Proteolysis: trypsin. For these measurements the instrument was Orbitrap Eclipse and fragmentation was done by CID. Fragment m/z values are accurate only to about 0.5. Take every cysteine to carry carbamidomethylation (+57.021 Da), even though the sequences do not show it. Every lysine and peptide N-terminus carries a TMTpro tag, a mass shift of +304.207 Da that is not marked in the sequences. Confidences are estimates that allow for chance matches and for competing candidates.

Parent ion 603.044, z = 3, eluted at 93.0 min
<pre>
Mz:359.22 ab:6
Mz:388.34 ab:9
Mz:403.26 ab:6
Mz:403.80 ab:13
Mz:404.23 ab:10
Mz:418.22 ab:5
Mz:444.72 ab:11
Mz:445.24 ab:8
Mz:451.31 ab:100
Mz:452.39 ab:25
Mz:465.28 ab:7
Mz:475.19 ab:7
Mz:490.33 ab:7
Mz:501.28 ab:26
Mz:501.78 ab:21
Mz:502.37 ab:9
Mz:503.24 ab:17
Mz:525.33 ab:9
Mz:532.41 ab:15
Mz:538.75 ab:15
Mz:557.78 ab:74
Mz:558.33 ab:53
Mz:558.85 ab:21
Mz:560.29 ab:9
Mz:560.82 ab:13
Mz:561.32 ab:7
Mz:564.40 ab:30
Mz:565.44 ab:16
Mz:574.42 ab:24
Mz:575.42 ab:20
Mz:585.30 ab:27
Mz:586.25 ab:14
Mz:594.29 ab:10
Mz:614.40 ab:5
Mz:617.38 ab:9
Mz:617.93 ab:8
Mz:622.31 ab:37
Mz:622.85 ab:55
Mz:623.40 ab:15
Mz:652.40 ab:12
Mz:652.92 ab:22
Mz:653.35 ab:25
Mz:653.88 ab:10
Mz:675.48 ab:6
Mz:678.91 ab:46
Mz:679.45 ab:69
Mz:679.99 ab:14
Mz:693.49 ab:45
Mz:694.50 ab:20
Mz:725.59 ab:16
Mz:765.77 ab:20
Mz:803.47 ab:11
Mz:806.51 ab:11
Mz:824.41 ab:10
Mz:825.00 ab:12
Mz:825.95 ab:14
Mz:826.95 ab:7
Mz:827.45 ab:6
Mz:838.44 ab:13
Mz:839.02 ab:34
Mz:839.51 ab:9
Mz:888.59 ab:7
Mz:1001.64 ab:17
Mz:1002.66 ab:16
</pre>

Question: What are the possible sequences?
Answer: {"LLADNGLIELK": 0.99}

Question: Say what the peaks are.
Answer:
y1 451.31
b8++ 557.78
b9++ 622.85
b10++ 678.91
y3 693.49
y2 564.40
b7++ 501.28
y1 isotope 452.39
a3 574.42
y3 isotope 694.50
b7 1001.64
y4 806.51
b6++ 444.72
b6 888.59
y3-H2O 675.48
b1 418.22

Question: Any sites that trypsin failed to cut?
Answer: No site was missed.

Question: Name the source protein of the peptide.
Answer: Lipoprotein (KY5_1344c, A0A291Q426), residues 155 to 165.

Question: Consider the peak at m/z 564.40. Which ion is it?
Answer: m/z 564.40: y2, the last 2 residues (LK), charge 1+.

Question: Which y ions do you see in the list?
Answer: y1, y2, y3 and y4.